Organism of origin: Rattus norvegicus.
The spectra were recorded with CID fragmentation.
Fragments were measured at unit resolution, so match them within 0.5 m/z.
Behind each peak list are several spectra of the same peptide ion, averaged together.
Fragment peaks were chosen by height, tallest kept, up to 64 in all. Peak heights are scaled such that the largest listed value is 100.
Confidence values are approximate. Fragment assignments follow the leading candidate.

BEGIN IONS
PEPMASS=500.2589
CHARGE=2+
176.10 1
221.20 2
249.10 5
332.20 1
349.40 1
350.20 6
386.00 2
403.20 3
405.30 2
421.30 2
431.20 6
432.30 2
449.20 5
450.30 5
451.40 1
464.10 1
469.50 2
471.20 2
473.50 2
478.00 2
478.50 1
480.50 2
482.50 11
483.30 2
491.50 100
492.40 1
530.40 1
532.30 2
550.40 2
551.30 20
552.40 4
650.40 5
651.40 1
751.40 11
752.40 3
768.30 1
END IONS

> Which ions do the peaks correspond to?
- y4, 450.30
- y5, 551.30
- y6, 650.40
- y7, 751.40
- b2, 249.10
- b3, 350.20
- b4, 449.20
- b7, 752.40
- b4-H2O, 431.20
- a4, 421.30
- p-H2O++, 491.50
- y4 isotope, 451.40
- y5 isotope, 552.40

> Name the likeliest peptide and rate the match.
Q(-17.03)HTVTTTTK
ID confidence: 99%

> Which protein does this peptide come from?
Major prion protein (Prnp, P13852), residues 186 to 194.

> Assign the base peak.
That's p-H2O++ at m/z 491.50, in other words the whole peptide after loss of water.